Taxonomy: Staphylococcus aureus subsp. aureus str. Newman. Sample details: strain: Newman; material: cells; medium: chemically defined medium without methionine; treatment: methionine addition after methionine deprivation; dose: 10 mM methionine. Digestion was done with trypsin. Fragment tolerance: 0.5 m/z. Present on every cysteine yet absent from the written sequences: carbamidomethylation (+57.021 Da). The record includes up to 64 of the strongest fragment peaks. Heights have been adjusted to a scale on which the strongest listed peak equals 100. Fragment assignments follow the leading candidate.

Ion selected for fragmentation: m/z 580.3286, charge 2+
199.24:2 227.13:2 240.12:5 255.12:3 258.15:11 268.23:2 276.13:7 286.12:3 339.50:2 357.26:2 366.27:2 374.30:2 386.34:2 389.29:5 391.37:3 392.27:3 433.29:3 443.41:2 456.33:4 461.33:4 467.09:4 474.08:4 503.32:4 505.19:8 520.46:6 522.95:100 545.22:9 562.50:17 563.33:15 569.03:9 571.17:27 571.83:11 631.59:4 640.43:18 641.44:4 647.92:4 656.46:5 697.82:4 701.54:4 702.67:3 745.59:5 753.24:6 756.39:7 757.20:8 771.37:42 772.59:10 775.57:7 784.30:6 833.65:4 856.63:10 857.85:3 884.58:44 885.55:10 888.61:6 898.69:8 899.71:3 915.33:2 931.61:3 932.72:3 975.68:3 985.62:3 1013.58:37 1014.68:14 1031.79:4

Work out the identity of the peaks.
y2 (276.13); y3 (389.29); y4 (520.46); y7 (775.57); y8 (888.61); y9²⁺ (522.95); b4 (456.33); b6 (640.43); b7 (771.37); b8 (884.58); b9 (1013.58); y2-H2O (258.15); y4-NH3 (503.32); b2-NH3 (255.12); a3 (357.26); a8 (856.63); a9 (985.62); precursor-H2O²⁺ (571.17); b6 iso1 (641.44); b8 iso1 (885.55); b9 iso1 (1014.68)

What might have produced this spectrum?
#1 DRIALAMIEK, confident, 99%